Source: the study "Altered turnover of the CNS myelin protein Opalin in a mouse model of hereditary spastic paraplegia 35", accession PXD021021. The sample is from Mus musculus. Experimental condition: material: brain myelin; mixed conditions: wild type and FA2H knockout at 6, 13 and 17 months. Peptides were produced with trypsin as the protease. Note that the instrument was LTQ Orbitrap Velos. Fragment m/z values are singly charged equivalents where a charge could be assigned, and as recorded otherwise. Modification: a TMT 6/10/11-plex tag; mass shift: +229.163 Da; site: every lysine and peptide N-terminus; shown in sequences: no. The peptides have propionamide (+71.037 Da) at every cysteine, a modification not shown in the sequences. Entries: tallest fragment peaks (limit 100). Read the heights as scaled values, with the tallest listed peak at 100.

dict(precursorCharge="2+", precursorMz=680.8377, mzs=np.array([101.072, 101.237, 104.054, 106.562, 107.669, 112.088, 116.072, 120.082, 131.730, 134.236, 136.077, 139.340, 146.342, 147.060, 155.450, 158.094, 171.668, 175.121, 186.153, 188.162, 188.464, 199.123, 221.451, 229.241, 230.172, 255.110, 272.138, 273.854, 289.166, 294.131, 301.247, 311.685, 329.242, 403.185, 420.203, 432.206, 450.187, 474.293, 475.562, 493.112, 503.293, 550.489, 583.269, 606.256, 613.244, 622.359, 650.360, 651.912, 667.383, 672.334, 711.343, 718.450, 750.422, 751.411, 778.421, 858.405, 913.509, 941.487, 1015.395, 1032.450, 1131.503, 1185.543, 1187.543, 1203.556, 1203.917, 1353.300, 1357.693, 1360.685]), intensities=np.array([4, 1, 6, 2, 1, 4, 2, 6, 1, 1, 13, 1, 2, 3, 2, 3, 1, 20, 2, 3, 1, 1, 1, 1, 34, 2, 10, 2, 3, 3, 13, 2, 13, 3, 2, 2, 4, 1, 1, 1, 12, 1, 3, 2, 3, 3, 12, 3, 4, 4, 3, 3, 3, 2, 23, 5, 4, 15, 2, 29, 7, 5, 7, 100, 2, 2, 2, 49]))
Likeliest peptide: VCFQYMNR
How sure: 99%
Backbone bonds with an ion: 7 of 7
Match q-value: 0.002
Source protein: Protein-arginine deiminase type-2 (Padi2, Q08642)
Stretches of unproven order: none
Fragment matches:
| m/z | ion |
|---|---|
| 175.121 | y(1)+ |
| 289.166 | y(2)+ |
| 420.203 | y(3)+ |
| 583.269 | y(4)+ |
| 858.405 | y(6)+ |
| 1032.450 | y(7)+ |
| 329.242 | b(1)+ |
| 503.293 | b(2)+ |
| 650.360 | b(3)+ |
| 778.421 | b(4)+ |
| 941.487 | b(5)+ |
| 158.094 | y(1)-NH3+ |
| 272.138 | y(2)-NH3+ |
| 403.185 | y(3)-NH3+ |
| 301.247 | a(1)+ |
| 622.359 | a(3)+ |
| 750.422 | a(4)+ |
| 672.334 | parent-NH3++ |
| 1360.685 | parent+ |
| 450.187 | int CFQ |
| 101.072 | imm. Q |
| 104.054 | imm. M |
| 112.088 | imm. R-NH3 |
| 120.082 | imm. F |
| 136.077 | imm. Y |
| 230.172 | whole tag |